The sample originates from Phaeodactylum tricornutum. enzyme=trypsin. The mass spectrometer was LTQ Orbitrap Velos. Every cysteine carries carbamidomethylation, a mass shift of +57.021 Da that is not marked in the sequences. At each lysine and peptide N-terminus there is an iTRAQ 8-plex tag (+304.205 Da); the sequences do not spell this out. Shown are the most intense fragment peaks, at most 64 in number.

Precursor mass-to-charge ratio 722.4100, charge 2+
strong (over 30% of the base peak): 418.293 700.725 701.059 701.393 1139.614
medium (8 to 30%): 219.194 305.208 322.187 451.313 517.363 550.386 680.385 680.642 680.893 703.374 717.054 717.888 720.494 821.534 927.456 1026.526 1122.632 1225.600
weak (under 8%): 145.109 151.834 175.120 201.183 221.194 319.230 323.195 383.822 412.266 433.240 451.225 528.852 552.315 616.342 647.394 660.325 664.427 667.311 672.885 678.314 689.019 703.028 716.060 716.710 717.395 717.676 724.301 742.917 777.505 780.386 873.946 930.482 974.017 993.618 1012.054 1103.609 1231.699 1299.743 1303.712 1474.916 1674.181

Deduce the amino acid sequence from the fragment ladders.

Charge 2+ and m/z 722.4100 put the neutral mass of the precursor at 1442.805 Da.

y series, C-terminal residue first, counted from water plus a proton (19.018):
y1 175.120: +156.102 = R
y2 322.187: +147.067 = F
y3 451.225: +129.038 = E
y5 667.311: +216.086 = a gap, perhaps D + T, or E + S
y6 780.386: +113.075 = L/I
y7 927.456: +147.070 = F
y8 1026.526: +99.070 = V
Mass difference, last y ion to MH+: 417.29 = L/I with the terminal +304.21

Stepping through the b ions from the N-terminus, beginning from a proton (1.007):
b1 418.293: +417.286 = L/I with the terminal +304.21
b2 517.363: +99.070 = V
b3 664.427: +147.064 = F
b4 777.505: +113.078 = L/I
b ion 1122.632: +345.127 = an unread stretch
Gap between the last b ion and the whole peptide (MH+, less water): 303.17 = a gap, perhaps F + R

Result: LVFL<216.086>EFR, incomplete where a mass is shown. L stands for leucine or isoleucine, which have the same mass.

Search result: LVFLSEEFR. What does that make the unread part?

216.086: SE, 216.075 by calculation
Its calculated mass is 1442.808 Da, and the precursor gives 1442.805.

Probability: 0.99
Marked peaks:
175.120	y1
322.187	y2
418.293	b1
451.225	y3
517.363	b2
664.427	b3
667.311	y5
777.505	b4
780.386	y6
927.456	y7
1026.526	y8
1122.632	b7